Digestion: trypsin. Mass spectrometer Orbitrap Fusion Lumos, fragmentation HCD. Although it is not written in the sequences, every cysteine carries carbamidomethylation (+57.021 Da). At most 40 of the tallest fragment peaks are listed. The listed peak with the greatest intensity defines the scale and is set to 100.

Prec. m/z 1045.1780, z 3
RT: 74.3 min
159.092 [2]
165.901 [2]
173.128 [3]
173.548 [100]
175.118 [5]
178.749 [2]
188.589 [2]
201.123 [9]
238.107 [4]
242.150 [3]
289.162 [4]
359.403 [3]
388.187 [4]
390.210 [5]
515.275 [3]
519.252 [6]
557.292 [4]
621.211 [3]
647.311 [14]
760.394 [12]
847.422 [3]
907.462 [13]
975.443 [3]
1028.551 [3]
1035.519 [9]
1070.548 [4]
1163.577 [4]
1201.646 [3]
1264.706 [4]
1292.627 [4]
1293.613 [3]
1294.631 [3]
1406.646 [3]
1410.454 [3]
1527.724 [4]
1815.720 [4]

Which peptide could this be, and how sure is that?
SLLSMLSDLQIYQDSFEQQFLQETNR, almost certain, 99%

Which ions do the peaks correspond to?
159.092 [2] ?
165.901 [2] ?
173.128 [3] a2
173.548 [100] ?
175.118 [5] y1
178.749 [2] ?
188.589 [2] ?
201.123 [9] b2
238.107 [4] ?
242.150 [3] ?
289.162 [4] y2
359.403 [3] ?
388.187 [4] ?
390.210 [5] y3
515.275 [3] ?
519.252 [6] y4
557.292 [4] ?
621.211 [3] ?
647.311 [14] y5
760.394 [12] y6
847.422 [3] b8
907.462 [13] y7
975.443 [3] ?
1028.551 [3] ?
1035.519 [9] y8
1070.548 [4] b10-H2O
1163.577 [4] y9
1201.646 [3] b11
1264.706 [4] ?
1292.627 [4] y10
1293.613 [3] ?
1294.631 [3] ?
1406.646 [3] ?
1410.454 [3] ?
1527.724 [4] ?
1815.720 [4] ?